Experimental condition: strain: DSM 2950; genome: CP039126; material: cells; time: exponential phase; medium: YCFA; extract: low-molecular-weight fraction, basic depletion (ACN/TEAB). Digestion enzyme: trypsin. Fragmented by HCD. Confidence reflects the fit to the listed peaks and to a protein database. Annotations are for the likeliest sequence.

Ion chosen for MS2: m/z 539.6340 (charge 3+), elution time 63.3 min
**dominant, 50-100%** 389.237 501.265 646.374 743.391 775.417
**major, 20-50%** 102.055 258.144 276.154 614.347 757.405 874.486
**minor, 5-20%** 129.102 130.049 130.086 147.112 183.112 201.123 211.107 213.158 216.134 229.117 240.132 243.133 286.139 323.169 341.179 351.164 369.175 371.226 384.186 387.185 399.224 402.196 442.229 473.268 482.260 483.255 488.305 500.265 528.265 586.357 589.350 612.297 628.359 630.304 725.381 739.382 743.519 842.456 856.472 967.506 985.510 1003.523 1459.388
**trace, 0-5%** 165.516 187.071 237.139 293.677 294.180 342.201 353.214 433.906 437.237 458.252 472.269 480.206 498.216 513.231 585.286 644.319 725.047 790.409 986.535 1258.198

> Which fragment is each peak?
147.112 -> y1 | 276.154 -> y2 | 389.237 -> y3 | 488.305 -> y4 | 589.350 -> y5 | 646.374 -> y6 | 775.417 -> y7 | 874.486 -> y8 | 1003.523 -> y9 | 216.134 -> b2 | 402.196 -> b4 | 501.265 -> b5 | 614.347 -> b6 | 743.391 -> b7 | 842.456 -> b8 | 129.102 -> y1-18 | 130.086 -> y1-17 | 258.144 -> y2-18 | 371.226 -> y3-18 | 628.359 -> y6-18 | 757.405 -> y7-18 | 856.472 -> y8-18 | 985.510 -> y9-18 | 384.186 -> b4-18 | 483.255 -> b5-18 | 725.381 -> b7-18 | 473.268 -> a5 | 183.112 -> int. TV-18 | 187.071 -> int. AD | 201.123 -> int. TV | 211.107 -> int. EV-18 | 213.158 -> int. VI | 229.117 -> int. EV | 243.133 -> int. IE | 286.139 -> int. ADV | 342.201 -> int. VIE | 387.185 -> int. VEGT | 399.224 -> int. ADVI | 102.055 -> Imm-E

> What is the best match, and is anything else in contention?
1) SKADVIEVEGTVLEK	highly likely, 90%

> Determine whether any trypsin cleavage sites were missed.
Yes, 1: after K2.

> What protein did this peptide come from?
Translation initiation factor IF-1 (infA, A0ABX6JG12), residues 2 to 16.

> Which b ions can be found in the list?
b2, b4, b5, b6, b7 and b8.

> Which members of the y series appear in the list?
y1, y2, y3, y4, y5, y6, y7, y8 and y9.